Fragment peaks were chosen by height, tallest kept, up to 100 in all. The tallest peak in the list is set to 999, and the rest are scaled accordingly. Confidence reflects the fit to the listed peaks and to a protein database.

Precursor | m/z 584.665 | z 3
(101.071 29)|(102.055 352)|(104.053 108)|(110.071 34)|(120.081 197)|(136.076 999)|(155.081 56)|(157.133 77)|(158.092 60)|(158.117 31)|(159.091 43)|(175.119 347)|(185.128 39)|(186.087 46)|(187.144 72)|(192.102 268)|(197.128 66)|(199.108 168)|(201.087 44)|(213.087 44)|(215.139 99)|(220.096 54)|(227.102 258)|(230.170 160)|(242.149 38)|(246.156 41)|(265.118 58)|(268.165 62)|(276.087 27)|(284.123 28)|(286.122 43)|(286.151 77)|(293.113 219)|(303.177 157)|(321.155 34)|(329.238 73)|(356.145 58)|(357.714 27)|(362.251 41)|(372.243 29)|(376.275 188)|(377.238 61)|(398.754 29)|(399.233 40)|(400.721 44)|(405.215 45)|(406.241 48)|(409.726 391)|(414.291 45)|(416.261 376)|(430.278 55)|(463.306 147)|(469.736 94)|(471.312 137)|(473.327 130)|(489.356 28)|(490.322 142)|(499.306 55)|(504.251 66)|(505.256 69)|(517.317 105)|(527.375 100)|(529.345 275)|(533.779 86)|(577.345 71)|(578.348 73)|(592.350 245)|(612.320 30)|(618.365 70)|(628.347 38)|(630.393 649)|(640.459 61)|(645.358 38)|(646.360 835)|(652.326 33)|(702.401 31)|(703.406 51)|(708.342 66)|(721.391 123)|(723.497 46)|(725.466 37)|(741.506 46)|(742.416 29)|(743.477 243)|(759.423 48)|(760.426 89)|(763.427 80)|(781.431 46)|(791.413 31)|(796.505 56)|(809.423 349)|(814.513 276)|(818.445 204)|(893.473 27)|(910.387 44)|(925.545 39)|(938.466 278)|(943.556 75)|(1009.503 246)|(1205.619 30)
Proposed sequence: [+229.1629]-VSTEYEALTLLQR
Certainty: firm, 99%
Chemical formula: C75[13C]4H131N18[15N]O25; Backbone bonds with an ion: 11 of 12; Organism: Oceanidesulfovibrio marinus; Measured neutral mass: 1750.973 Da; Order not fixed by the main ion series: S2-T3
What each peak is: 175.12 y1, 303.18 y2, 416.26 y3, 529.35 y4, 630.39 y5, 743.48 y6, 372.24 y6^2, 814.51 y7, 943.56 y8, 329.24 b1, 517.32 b3, 646.36 b4, 809.42 b5, 938.47 b6, 1009.50 b7, 158.09 y1-NH3, 286.15 y2-NH3, 399.23 y3-NH3, 725.47 y6-H2O, 796.51 y7-H2O, 398.75 y7-H2O^2, 925.55 y8-H2O, 499.31 b3-H2O, 628.35 b4-H2O, 791.41 b5-H2O, 1205.62 b9-H2O, 618.37 a4, 781.43 a5, 157.13 int(AL-CO), 185.13 int(AL), 187.14 int(LT-CO), 197.13 int(LT-H2O), 201.09 int(EA), 215.14 int(LT), 242.15 int(LQ), 265.12 int(EY-CO), 293.11 int(EY), 101.07 Imm-Q, 102.06 Imm-E, 136.08 Imm-Y, 230.17 cleaved tag
Apparently also in the isolation window: [+229.1629]-IAIITVSDGFGQSGR [z=3] - 414.29 b2, 504.25 y5, 527.38 b3, 640.46 b4, 708.34 y7, 741.51 b5

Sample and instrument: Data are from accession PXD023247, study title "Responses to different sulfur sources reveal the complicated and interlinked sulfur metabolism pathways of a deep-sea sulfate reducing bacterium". The sample material stems from Oceanidesulfovibrio marinus. Sample details: run type: fraction series; strain: CS1; material: cells. Digestion: trypsin. MS2 spectra: HCD, acquired on Q Exactive Plus.